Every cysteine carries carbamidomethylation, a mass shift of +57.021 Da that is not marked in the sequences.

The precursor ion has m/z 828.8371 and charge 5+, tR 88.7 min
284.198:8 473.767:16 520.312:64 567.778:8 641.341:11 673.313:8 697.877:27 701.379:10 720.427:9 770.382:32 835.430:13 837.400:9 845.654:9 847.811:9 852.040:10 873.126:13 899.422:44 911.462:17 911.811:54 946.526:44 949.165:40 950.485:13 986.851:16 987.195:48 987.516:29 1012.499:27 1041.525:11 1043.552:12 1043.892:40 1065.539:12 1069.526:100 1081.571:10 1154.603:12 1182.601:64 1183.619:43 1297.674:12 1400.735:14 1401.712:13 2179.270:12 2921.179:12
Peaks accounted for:
284.198  int. LGL
473.767  y8(2+)
520.312  y4
641.341  b5
720.427  y6
770.382  b6
835.430  y20(3+)
873.126  y21(3+)
899.422  b7
911.462  y22(3+)
946.526  y8
949.165  y23(3+)
986.851  y24(3+)
1012.499  b8
1041.525  a9
1043.552  y26(3+)
1043.892  y26(3+) M+1
1065.539  b18(2+)
1069.526  b9
1182.601  b10
1297.674  b21-18(2+)
1400.735  y12
Possible peptides:
  IREQNEELGLIIDLTYTQRYYKPEDLPETVPYLK (confidence 0.90)
Precursor error: +0.6 ppm
Protein: RNA/RNP complex-1-interacting phosphatase (DUSP11, O75319)
Location: 80-113
Protein's organism: Homo sapiens
Observed mass: 4139.149 Da
Order taken from the database: I1-N5, T15-Q18, R19-K22, P23-L26, P27-E28, T29-V30, P31-K34

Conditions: Sample origin: Homo sapiens. Recorded for this sample: strain: U2OS; extract: His10-SUMO-2 conjugate purification (denaturing). Peptides were generated by digestion with trypsin. Precursors were fragmented using HCD.